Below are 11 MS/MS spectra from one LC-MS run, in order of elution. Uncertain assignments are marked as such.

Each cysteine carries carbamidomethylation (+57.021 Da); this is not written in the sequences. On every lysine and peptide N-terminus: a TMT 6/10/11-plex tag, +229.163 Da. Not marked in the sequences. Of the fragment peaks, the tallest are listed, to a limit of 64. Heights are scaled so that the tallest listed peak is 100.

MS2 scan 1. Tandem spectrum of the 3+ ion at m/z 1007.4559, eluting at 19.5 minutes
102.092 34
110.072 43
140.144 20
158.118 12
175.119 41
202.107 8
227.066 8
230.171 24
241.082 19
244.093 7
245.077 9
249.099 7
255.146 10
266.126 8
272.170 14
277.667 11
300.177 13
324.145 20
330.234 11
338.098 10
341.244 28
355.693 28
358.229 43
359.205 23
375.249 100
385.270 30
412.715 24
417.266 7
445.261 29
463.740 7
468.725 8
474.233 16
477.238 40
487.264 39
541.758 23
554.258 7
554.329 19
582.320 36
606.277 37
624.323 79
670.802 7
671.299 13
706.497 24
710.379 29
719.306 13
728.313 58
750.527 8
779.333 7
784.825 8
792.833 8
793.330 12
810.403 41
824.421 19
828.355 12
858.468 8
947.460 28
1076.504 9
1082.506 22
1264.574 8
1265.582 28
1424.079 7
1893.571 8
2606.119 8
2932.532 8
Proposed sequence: QSHQNEEEEDEAVSTEHWHQSPR isolated at M+2
Conf.: very high
Not ruled out: none found
Mods: only the fixed ones
Theoretical neutral mass: 3017.3339 Da
Explained intensity: 71%
Backbone bonds with an ion: 21 of 22
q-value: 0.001
Source protein: Histidine-rich calcium-binding protein (Hrc, Q9WVE4)
Observed mass: 3019.346 Da (M+2 peak)
Order not fixed by the main ion series: S14-T15
Peaks accounted for:
  110.072 imm H
  175.119 y1
  227.066 internal ED-H2O
  230.171 cleaved tag
  244.093 internal NE
  245.077 internal ED
  255.146 y2-NH3
  266.126 internal HQ
  272.170 y2
  324.145 internal HW
  330.234 a1
  355.693 b4 2+
  358.229 b1
  359.205 y3
  412.715 b5 2+
  417.266 a2
  445.261 b2
  468.725 b6-NH3 2+
  474.233 y7 2+
  477.238 b6 2+
  487.264 y4
  541.758 b7 2+
  554.329 a3
  582.320 b3
  606.277 b8 2+
  624.323 y5
  670.802 b9 2+
  671.299 b9 2+ isotope
  710.379 b4
  719.306 b10-H2O 2+
  728.313 b10 2+
  792.833 b11 2+
  793.330 b11 2+ isotope
  810.403 y6
  824.421 b5
  828.355 b12 2+
  947.460 y7
  1076.504 y8
  1082.506 b7
  1264.574 y10
  1265.582 y10 isotope

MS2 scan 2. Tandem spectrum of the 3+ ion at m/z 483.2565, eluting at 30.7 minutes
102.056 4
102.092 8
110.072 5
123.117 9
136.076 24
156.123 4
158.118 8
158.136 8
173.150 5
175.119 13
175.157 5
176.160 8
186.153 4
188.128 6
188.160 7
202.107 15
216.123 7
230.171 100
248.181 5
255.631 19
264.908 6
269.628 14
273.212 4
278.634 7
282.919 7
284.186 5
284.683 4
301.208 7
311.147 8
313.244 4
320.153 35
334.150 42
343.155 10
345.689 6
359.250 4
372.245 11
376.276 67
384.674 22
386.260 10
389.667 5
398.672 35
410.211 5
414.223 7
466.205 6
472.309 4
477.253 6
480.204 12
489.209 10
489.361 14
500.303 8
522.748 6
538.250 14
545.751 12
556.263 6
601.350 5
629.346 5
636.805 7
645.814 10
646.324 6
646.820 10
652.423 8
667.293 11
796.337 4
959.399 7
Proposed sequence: AAQEEYIK with a calcium ion in place of two protons (+37.947 Da); the site is not settled
Conf.: high
Not ruled out: none found
Observed mass: 1446.748 Da
Peaks accounted for:
  102.056 imm E
  136.076 imm Y
  230.171 cleaved tag
  273.212 a1
  301.208 b1
  359.250 y1-NH3
  372.245 b2
  376.276 y1
  472.309 a3
  477.253 precursor-H2O 3+
  489.361 y2
  500.303 b3
  652.423 y3
  667.293 b4
  796.337 b5
  959.399 b6

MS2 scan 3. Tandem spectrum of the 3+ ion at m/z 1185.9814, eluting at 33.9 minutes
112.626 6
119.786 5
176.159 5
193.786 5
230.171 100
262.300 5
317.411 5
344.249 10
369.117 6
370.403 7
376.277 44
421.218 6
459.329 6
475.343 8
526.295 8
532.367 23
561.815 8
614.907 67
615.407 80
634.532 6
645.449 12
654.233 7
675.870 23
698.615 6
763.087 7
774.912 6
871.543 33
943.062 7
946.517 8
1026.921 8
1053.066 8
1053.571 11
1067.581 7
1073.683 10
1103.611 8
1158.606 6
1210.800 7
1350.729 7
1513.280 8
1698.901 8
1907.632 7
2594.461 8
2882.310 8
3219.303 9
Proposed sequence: RTLHEGQAVEVPDESSSSADKPELGVK isolated at M+3
Conf.: high
Not ruled out: none found
Mods: only the fixed ones
Theoretical neutral mass: 3551.9040 Da
Explained intensity: 68%
Backbone bonds with an ion: 10 of 26
Source protein: Cardiomyopathy-associated protein 5 (Cmya5, Q70KF4)
Observed mass: 3554.922 Da (M+3 peak)
Order not fixed by the main ion series: R1-Q7, V9-E10, V11-D13, E14-D20, P22-E23
Peaks accounted for:
  230.171 cleaved tag
  376.277 y1
  459.329 a2
  475.343 y2
  526.295 b7 2+
  532.367 y3
  561.815 b8 2+
  614.907 y7 2+
  615.407 y7 2+ isotope
  645.449 y4
  675.870 b10 2+
  871.543 y6
  946.517 y14 2+
  1210.800 y7-H2O
  1350.729 b10

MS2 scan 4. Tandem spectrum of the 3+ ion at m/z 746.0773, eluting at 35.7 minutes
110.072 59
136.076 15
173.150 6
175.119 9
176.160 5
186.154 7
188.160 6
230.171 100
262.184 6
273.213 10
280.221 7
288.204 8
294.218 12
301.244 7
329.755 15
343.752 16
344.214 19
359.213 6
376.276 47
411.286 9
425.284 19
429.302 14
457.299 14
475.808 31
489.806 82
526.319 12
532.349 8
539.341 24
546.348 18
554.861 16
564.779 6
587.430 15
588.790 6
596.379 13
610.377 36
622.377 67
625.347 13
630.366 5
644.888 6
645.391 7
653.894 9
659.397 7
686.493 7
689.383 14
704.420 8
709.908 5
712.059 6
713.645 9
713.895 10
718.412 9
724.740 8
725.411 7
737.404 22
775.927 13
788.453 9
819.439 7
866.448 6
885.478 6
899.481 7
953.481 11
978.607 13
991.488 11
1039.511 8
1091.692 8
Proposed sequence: KVYELQSEN(deam)M(ox)YK
Conf.: high
Not ruled out: none found
Mods: deamidation on N9 and oxidation on M10
Theoretical neutral mass: 2235.2066 Da
Explained intensity: 57%
Backbone bonds with an ion: 11 of 11
Source protein: Nebulin (Neb, A0A571BF58)
Observed mass: 2235.210 Da
Order not fixed by the main ion series: none
Peaks accounted for:
  136.076 imm Y
  230.171 cleaved tag
  294.218 b1 2+
  343.752 b2 2+
  376.276 y1
  425.284 b3 2+
  489.806 b4 2+
  539.341 y2
  546.348 b5 2+
  587.430 b1
  610.377 b6 2+
  622.377 y3-CH4SO
  644.888 b7-H2O 2+
  645.391 b7-H2O 2+ isotope
  653.894 b7 2+
  686.493 b2
  709.908 b8-NH3 2+
  718.412 b8 2+
  724.740 precursor-CH4SO 3+
  737.404 y4-CH4SO
  775.927 b9 2+
  866.448 y5-CH4SO
  953.481 y6-CH4SO
  978.607 b4
  1091.692 b5

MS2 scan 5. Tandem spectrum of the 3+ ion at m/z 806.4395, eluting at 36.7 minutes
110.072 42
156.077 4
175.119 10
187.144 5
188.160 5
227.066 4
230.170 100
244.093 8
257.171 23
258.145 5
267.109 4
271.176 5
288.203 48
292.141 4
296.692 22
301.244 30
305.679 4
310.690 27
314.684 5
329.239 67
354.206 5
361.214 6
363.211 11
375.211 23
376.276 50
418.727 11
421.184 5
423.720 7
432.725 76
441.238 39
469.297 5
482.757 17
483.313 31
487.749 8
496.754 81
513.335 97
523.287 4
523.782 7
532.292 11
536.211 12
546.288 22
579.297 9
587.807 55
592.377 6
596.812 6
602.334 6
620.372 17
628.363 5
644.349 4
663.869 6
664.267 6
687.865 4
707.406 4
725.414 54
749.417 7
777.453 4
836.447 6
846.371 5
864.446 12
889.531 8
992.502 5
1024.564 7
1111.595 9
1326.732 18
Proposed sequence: VPGHEDQVTISGLEPDHK isolated at M+1
Conf.: very high
Not ruled out: none found
Mods: only the fixed ones
Theoretical neutral mass: 2415.2800 Da
Explained intensity: 80%
Backbone bonds with an ion: 14 of 17
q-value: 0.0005
Observed mass: 2416.297 Da (M+1 peak)
Order not fixed by the main ion series: P2-G3, G12-E14
Peaks accounted for:
  110.072 imm H
  230.170 cleaved tag
  244.093 internal DQ
  257.171 y2 2+
  258.145 internal ISG
  267.109 internal HE
  292.141 internal PGH
  301.244 a1
  305.679 y3-H2O 2+
  310.690 b4 2+
  314.684 y3 2+
  329.239 b1
  354.206 y4-H2O 2+
  363.211 y4 2+
  375.211 b5 2+
  376.276 y1
  418.727 y5-H2O 2+
  421.184 internal PGHE
  423.720 b6-H2O 2+
  432.725 b6 2+
  483.313 b3
  487.749 b7-H2O 2+
  496.754 b7 2+
  513.335 y2
  536.211 internal PGHED
  546.288 b8 2+
  587.807 b9-H2O 2+
  592.377 a4
  596.812 b9 2+
  620.372 b4
  628.363 y3
  644.349 b10-H2O 2+
  664.267 internal PGHEDQ
  687.865 b11-H2O 2+
  707.406 y4-H2O
  725.414 y4
  749.417 b5
  836.447 y5-H2O
  864.446 b6
  992.502 b7
  1024.564 y7
  1111.595 y8

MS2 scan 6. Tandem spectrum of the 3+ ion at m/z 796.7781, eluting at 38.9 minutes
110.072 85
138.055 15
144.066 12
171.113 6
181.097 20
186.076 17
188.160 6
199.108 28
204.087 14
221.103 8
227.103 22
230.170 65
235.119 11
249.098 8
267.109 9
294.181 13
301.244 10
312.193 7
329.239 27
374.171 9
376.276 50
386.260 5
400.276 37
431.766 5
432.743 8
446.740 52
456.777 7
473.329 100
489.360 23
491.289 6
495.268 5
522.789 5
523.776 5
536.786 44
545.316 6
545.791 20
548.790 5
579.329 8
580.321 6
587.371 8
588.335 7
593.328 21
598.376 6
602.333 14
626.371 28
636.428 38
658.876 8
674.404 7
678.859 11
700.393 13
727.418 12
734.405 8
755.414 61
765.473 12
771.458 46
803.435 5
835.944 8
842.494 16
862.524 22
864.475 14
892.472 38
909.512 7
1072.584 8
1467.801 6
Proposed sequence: VAPEEHPTLLTEAPSNPK
Conf.: moderate
Not ruled out: none found
Observed mass: 2387.312 Da
Peaks accounted for:
  110.072 imm H
  171.113 internal PT-CO
  181.097 internal PT-H2O
  199.108 internal PT
  227.103 internal PE
  230.170 cleaved tag
  235.119 internal HP
  249.098 internal EH-H2O
  267.109 internal EH
  294.181 internal PTL-H2O
  301.244 a1
  312.193 internal PTL
  329.239 b1
  376.276 y1
  400.276 b2
  446.740 b6 2+
  473.329 y2
  495.268 b7 2+
  545.791 b8 2+
  587.371 y3
  598.376 a4
  602.333 b9 2+
  626.371 b4
  658.876 b10 2+
  674.404 y4
  727.418 a5
  755.414 b5
  771.458 y5
  842.494 y6
  864.475 a6
  892.472 b6
  1072.584 y8

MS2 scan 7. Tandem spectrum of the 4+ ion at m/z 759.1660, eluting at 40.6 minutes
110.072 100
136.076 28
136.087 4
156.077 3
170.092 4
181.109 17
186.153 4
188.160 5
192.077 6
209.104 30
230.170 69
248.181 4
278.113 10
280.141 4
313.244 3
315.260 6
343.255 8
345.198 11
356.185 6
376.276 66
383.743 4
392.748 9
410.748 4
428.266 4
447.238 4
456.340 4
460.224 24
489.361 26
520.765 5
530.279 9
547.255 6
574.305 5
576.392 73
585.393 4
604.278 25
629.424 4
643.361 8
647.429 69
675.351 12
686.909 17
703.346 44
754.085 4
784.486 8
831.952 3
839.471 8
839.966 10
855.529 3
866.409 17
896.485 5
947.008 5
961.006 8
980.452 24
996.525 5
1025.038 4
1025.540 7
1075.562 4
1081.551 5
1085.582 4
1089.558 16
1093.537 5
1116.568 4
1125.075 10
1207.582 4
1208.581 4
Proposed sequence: DDSGVYNINLKNEAGEAHASIK isolated at M+1
Conf.: very high
Not ruled out: none found
Mods: only the fixed ones
Theoretical neutral mass: 3031.6183 Da
Explained intensity: 85%
Backbone bonds with an ion: 20 of 21
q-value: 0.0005
Source protein: Myosin-binding protein C, slow-type (Mybpc1, A0A571BEN1)
Observed mass: 3032.635 Da (M+1 peak)
Order not fixed by the main ion series: L10-K11
Peaks accounted for:
  110.072 imm H
  136.076 imm Y
  181.109 internal AH-CO
  209.104 internal AH
  230.170 cleaved tag
  278.113 internal YN
  280.141 internal AHA
  345.198 b1
  376.276 y1
  383.743 y5-H2O 2+
  392.748 y5 2+
  428.266 y6 2+
  460.224 b2
  489.361 y2
  547.255 b3
  576.392 y3
  585.393 internal NLK
  604.278 b4
  629.424 y4-H2O
  647.429 y4
  675.351 a5
  703.346 b5
  784.486 y5
  839.471 b11 2+
  839.966 b11 2+ isotope
  855.529 y6
  866.409 b6
  896.485 b12 2+
  961.006 b13 2+
  980.452 b7
  996.525 b14 2+
  1025.038 b15 2+
  1025.540 b15 2+ isotope
  1089.558 b16 2+
  1093.537 b8
  1116.568 b17-NH3 2+
  1125.075 b17 2+
  1207.582 b9
  1208.581 b9 isotope

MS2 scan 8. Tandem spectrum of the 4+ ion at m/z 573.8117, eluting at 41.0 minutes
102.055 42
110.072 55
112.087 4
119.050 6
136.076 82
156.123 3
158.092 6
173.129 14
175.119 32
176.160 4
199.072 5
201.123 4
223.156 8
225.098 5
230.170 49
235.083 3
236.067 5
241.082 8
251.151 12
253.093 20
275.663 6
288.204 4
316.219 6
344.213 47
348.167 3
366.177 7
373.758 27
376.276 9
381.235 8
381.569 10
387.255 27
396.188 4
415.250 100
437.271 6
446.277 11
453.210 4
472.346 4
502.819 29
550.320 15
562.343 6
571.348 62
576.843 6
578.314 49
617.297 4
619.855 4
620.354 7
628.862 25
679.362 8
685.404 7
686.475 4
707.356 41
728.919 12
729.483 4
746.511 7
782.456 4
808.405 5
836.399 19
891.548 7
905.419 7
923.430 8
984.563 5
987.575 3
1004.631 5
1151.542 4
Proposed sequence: no confident match
Observed mass: 2291.218 Da

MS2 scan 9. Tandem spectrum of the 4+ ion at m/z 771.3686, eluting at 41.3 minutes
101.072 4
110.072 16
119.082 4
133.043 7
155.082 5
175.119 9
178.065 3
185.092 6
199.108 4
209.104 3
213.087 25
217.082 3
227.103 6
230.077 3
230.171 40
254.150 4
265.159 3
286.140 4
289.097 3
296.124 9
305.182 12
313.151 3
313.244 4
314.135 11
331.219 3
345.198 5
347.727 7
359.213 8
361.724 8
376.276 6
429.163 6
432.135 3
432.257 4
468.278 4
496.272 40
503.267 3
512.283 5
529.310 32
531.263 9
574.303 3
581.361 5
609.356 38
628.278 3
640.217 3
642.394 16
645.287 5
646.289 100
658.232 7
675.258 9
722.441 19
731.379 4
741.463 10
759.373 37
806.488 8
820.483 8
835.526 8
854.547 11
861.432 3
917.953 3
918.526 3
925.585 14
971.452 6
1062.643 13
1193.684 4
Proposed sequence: DGEDLPDTCQSSCGHMHALVLPGVTR isolated at M+1
Conf.: very high
Not ruled out: none found
Mods: only the fixed ones
Theoretical neutral mass: 3080.4317 Da
Explained intensity: 63%
Backbone bonds with an ion: 15 of 25
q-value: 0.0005
Source protein: Obscurin-like protein 1 (Obsl1, D3YYU8)
Observed mass: 3081.445 Da (M+1 peak)
Order not fixed by the main ion series: G2-E3, P6-D7, T8-Q10, S11-H15, G23-T25
Peaks accounted for:
  101.072 imm Q
  110.072 imm H
  133.043 imm C(cam)
  155.082 internal PG
  175.119 y1
  185.092 internal PD-CO
  209.104 internal HA
  213.087 internal PD
  217.082 internal DT
  230.171 cleaved tag
  254.150 internal PGV
  265.159 y5 2+
  289.097 internal CQ
  296.124 internal PDT-H2O
  314.135 internal PDT
  345.198 b1
  432.257 y4
  503.267 a3
  512.283 y5-NH3
  529.310 y5
  531.263 b3
  628.278 b4-H2O
  642.394 y6
  646.289 b4
  731.379 a5
  741.463 y7
  759.373 b5
  854.547 y8
  861.432 y16 2+
  925.585 y9
  971.452 b7
  1062.643 y10
  1193.684 y11

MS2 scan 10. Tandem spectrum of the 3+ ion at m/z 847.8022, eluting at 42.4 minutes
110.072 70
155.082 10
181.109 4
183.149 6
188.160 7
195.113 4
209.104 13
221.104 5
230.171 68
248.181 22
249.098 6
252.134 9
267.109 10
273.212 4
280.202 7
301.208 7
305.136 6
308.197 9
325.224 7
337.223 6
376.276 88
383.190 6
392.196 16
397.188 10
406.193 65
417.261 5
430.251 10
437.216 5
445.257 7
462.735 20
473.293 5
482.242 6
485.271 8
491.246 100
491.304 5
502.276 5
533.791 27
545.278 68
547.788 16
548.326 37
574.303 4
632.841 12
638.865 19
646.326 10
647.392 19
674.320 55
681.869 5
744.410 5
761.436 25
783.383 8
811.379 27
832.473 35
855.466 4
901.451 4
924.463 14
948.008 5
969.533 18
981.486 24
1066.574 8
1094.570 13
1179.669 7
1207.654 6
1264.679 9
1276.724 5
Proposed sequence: AEDEHLGILGPPIHANVGDK isolated at M+1
Conf.: very high
Not ruled out: none found
Mods: only the fixed ones
Theoretical neutral mass: 2539.3800 Da
Explained intensity: 87%
Backbone bonds with an ion: 18 of 19
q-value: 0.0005
Source protein: Ceruloplasmin (Cp, Q61147)
Observed mass: 2540.385 Da (M+1 peak)
Order not fixed by the main ion series: P12-I13
Peaks accounted for:
  110.072 imm H
  155.082 internal GP
  181.109 internal HA-CO
  195.113 internal PP
  209.104 internal HA
  230.171 cleaved tag
  249.098 internal EH-H2O
  252.134 internal GPP
  267.109 internal EH
  273.212 a1
  301.208 b1
  308.197 internal PPI
  376.276 y1
  397.188 b5-H2O 2+
  406.193 b5 2+
  430.251 b2
  437.216 internal EHLG
  445.257 internal PPIH
  462.735 b6 2+
  473.293 y2-H2O
  482.242 b7-H2O 2+
  485.271 y7 2+
  491.246 b7 2+
  491.304 y2
  545.278 b3
  547.788 b8 2+
  548.326 y3
  632.841 b10 2+
  638.865 y10 2+
  646.326 a4
  647.392 y4
  674.320 b4
  744.410 y5-NH3
  761.436 y5
  783.383 a5
  811.379 b5
  832.473 y6
  924.463 b6
  969.533 y7
  981.486 b7
  1066.574 a8
  1094.570 b8
  1179.669 y9
  1207.654 b9
  1264.679 b10
  1276.724 y10

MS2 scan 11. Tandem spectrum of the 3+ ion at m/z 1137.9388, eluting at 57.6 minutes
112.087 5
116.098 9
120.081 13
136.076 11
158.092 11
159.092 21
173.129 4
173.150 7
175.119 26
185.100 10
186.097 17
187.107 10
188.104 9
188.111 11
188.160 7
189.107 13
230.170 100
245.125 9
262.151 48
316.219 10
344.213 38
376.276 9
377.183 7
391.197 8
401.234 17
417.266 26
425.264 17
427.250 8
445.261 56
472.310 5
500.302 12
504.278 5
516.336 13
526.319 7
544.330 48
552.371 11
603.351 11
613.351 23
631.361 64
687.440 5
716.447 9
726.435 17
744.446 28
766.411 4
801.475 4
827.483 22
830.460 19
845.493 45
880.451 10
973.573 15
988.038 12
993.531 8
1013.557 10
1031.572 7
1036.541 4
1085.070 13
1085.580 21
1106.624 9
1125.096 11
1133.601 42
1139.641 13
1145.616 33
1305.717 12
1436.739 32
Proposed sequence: NTVSLTWNPPKYDGGSEIINYVLESR isolated at M+1
Conf.: very high
Not ruled out: none found
Mods: only the fixed ones
Theoretical neutral mass: 3409.7924 Da
Explained intensity: 82%
Backbone bonds with an ion: 20 of 25
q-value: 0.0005
Source protein: Titin (Ttn, A2ASS6)
Observed mass: 3410.795 Da (M+1 peak)
Order not fixed by the main ion series: K11-D13, G14-E17
Peaks accounted for:
  112.087 imm R-NH3
  136.076 imm Y
  158.092 y1-NH3
  159.092 imm W
  175.119 y1
  187.107 internal VS
  230.170 cleaved tag
  245.125 y2-NH3
  262.151 y2
  316.219 a1
  344.213 b1
  377.183 internal NYV
  391.197 y3
  417.266 a2
  427.250 b2-H2O
  445.261 b2
  504.278 y4
  516.336 a3
  526.319 b3-H2O
  544.330 b3
  552.371 internal PPK
  603.351 y5
  613.351 b4-H2O
  631.361 b4
  716.447 a5
  726.435 b5-H2O
  744.446 b5
  766.411 y6
  827.483 b6-H2O
  830.460 internal PPKYD
  845.493 b6
  880.451 y7
  988.038 b13 2+
  993.531 y8
  1013.557 b7-H2O
  1031.572 b7
  1036.541 y16 2+
  1085.070 y17 2+
  1085.580 y17 2+ isotope
  1106.624 y9
  1125.096 y18-NH3 2+
  1133.601 y18 2+
  1145.616 b8
  1436.739 y13

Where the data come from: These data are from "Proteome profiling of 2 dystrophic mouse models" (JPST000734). This one is from Mus musculus. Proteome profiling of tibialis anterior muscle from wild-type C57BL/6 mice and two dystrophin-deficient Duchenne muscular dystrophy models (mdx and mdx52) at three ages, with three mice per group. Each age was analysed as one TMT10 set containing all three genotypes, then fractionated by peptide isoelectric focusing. Conditions of this sample: strain: C57BL/6 background; material: tibialis anterior muscle; health: mixed: healthy and Duchenne muscular dystrophy models; time: 16 weeks of age; multiplexed genotypes: wild type, mdx, mdx52 (3 mice each); fraction: IEF fraction 62. Digestion enzyme: trypsin. Peptides were fragmented with HCD and the spectra were recorded on Q Exactive.